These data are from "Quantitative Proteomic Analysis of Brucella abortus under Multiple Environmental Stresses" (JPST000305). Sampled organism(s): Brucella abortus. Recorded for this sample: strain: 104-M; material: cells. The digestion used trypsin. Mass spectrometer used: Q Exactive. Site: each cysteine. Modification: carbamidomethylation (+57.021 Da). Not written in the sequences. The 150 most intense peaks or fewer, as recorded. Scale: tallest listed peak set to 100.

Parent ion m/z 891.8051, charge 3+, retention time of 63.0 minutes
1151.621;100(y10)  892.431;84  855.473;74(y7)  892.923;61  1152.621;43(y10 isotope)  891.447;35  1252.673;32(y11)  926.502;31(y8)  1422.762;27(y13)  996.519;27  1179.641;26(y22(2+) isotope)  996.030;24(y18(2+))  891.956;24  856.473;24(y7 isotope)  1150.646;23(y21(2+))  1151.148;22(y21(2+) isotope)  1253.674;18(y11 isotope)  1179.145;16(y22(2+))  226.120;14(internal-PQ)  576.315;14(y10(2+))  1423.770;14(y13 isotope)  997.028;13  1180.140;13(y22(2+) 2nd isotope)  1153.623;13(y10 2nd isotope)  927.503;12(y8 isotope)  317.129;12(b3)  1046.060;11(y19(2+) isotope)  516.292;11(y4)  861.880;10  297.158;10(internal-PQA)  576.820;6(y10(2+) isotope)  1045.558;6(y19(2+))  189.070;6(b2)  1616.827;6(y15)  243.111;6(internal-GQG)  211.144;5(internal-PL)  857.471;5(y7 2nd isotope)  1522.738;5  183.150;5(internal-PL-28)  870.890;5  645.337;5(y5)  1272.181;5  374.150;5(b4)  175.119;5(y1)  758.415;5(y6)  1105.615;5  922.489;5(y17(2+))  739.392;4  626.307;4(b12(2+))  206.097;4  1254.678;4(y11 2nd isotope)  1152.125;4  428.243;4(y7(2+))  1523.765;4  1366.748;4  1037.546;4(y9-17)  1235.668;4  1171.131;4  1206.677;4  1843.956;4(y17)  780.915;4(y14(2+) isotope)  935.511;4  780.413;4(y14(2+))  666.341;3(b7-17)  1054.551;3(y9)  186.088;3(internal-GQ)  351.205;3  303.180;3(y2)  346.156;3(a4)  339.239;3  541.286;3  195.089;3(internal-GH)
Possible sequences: {"MGQGPLVFNLGHGITPQAPIENVQR": 0.99}
Chemical formula: C118H189N35O34S | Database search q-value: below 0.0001 | Precursor neutral mass: 2672.393 Da | Residues the ladder does not order: M1-G2, P5-L6, N9-L10, G13-I14, N22-V23